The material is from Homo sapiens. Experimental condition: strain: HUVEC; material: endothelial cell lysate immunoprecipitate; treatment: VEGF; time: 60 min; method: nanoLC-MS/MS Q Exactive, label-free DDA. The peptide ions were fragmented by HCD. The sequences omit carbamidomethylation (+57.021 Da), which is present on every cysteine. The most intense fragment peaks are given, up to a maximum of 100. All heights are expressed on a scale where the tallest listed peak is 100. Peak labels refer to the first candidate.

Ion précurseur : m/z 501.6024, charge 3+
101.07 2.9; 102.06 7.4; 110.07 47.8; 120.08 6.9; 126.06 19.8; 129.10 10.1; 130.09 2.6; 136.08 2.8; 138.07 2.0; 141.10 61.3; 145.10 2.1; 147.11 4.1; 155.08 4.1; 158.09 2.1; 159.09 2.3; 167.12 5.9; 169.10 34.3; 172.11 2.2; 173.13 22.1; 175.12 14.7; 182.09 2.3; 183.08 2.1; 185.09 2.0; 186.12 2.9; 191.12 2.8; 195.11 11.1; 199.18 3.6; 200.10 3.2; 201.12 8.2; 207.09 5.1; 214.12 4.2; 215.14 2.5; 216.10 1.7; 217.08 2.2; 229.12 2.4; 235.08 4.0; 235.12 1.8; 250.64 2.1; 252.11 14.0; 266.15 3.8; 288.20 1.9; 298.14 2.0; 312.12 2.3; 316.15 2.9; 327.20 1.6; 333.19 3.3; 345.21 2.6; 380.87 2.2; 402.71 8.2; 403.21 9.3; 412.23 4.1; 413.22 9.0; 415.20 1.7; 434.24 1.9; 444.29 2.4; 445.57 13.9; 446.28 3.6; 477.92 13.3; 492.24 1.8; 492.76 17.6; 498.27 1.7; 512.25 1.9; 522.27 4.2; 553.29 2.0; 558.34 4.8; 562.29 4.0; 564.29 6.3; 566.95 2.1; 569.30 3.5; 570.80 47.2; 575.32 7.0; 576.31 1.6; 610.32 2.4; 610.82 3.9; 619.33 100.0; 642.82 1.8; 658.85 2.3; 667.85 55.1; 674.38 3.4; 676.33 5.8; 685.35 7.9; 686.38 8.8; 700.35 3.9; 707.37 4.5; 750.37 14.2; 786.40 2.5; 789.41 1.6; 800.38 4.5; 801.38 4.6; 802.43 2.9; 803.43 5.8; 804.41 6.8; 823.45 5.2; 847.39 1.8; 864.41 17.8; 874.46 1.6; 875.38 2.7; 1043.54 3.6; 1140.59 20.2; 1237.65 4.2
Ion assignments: y11^2 619.33, a2 141.10, y12^2 667.85, immonium H 110.07, y10^2 570.80, b2 169.10, y10 1140.59, y1 175.12, y12^3 445.57, y13^3 477.92, int(PP) 195.11, y11^3 413.22, int(PP-CO) 167.12, y7 823.45, y5 558.34, y9^2 522.27, y11 1237.65, int(PG) 155.08, y7^2 412.23, y10-NH3^2 562.29, y11-NH3^2 610.82, b3 266.15, y9 1043.54, immonium Q 101.07, immonium Y 136.08, y4 444.29, y1-NH3 158.09, y2 288.20, int(PPPGY) 512.25, int(PPGY) 415.20
ID: APPPPGYHQNGVIR
Posterior probability: 0.99
Mods: none
Molecular formula: C68H103N21O18
Mass error: +4.2 ppm
Source protein: Unconventional myosin-Ie (MYO1E, Q12965)
Observed mass: 1501.785 Da